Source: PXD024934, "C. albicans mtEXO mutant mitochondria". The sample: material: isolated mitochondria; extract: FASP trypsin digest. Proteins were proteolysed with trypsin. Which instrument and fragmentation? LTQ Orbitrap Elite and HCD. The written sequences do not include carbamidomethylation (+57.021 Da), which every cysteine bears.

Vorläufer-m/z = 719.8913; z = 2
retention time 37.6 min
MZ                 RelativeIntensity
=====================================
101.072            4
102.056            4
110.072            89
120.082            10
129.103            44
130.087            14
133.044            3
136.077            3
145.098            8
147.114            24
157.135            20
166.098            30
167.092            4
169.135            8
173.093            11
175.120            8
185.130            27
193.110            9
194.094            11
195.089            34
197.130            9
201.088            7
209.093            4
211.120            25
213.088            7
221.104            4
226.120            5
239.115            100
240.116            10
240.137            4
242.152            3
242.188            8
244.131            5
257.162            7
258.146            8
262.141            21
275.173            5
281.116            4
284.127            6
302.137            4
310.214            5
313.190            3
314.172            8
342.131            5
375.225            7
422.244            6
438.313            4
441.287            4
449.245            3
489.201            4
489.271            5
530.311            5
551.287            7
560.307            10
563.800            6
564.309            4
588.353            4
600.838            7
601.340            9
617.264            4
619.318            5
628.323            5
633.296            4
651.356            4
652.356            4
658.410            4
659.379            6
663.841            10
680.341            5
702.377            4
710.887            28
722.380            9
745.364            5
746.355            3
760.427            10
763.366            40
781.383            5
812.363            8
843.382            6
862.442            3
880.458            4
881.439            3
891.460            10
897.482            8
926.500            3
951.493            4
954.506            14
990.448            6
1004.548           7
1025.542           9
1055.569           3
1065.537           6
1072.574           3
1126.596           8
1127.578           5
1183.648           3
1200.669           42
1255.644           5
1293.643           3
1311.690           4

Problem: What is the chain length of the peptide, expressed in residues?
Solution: The peptide is 12 residues long.

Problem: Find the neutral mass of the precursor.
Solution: Multiplying (m/z − 1.00728) by 2 gives a neutral mass of 1437.768 Da.

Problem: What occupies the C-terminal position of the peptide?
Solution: K = lysine.

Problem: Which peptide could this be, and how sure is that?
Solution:
#1 HTPVLKPDEFQK	very high

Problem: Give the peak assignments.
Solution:
immonium Q 101.072
immonium E 102.056
immonium H 110.072
immonium F 120.082
y1-H2O 129.103
y1-NH3 130.087
y1 147.114
int. PV-CO 169.135
int. PV 197.130
a2 211.120
int. PD 213.088
b2-H2O 221.104
b2 239.115
b2 isotope 240.116
int. LK 242.188
y2-H2O 257.162
y2-NH3 258.146
y2 275.173
int. PVL 310.214
int. PDE 342.131
y3 422.244
int. PVLK 438.313
int. PDEF 489.201
b5-H2O 530.311
y4 551.287
y10^2+ 600.838
y10^2+ isotope 601.340
int. PDEFQ 617.264
y11^2+ 651.356
b6-H2O 658.410
precursor-H2O^2+ 710.887
y6 763.366
y7 891.460
y8 1004.548
y10-NH3 1183.648
y10 1200.669

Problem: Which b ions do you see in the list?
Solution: b2.

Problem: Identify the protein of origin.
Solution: NADH-cytochrome b5 reductase 1 (CBR1, Q59P03), residues 44 to 55.

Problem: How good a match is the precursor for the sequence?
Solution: Theoretical m/z = 719.8881, thus error = +4.5 ppm.

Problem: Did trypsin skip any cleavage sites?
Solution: Count: 0.